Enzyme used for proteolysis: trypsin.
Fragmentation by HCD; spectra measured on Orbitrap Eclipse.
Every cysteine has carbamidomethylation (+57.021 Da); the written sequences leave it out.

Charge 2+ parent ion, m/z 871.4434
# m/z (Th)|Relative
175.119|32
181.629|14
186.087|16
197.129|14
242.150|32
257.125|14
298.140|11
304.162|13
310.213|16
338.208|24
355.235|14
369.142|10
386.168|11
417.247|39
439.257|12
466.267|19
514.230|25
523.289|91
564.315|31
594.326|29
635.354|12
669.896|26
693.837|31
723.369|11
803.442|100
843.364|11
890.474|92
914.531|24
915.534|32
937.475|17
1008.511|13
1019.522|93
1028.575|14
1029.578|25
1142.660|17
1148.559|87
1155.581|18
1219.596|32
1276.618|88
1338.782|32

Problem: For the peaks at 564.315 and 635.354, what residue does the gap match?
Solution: gap=71.039; residue=alanine (A); residue mass=71.037

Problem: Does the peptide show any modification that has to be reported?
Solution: Yes. To be listed: cyclisation to pyroglutamate on the N-terminus.

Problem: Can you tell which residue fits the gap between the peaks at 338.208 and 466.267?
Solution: Measured gap 128.059 versus residue mass 128.059: a match to glutamine (Q).

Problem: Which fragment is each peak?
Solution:
y1 +R: 175.119
y2 +E: 304.162
y3 +L: 417.247
y4 +F: 564.315
y5 +A: 635.354
y7 +PA: 803.442
y8 +S: 890.474
y9 +E: 1019.522
y10 +E: 1148.559
y11 +A: 1219.596
y12 +G: 1276.618
b3 +[-17.0265]-QII: 338.208
b4 +Q: 466.267
b5 +G: 523.289
b6 +A: 594.326
b7 +E: 723.369
y13-H2O++: 693.837
a2: 197.129
a3: 310.213
internal QG: 186.087
internal IQ: 242.150
internal QGA: 257.125
internal IIQ: 355.235
internal QGAE: 386.168

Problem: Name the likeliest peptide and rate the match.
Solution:
1) [-17.0265]-QIIQGAEESPAAFLER: 0.99

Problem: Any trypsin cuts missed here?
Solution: Missed sites: 0.

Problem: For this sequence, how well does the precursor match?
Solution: The calculated m/z is 871.4414, so the error is +2.3 ppm.

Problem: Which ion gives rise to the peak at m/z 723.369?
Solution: For m/z 723.369, the assignment is b7: the first 7 residues (QIIQGAE), charge 1+.

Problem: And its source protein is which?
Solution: Bromodomain-containing protein 4-like (LOC113832785, A0A9J7EYU5), residues 434 to 449; number of other genes with the same peptide: 3.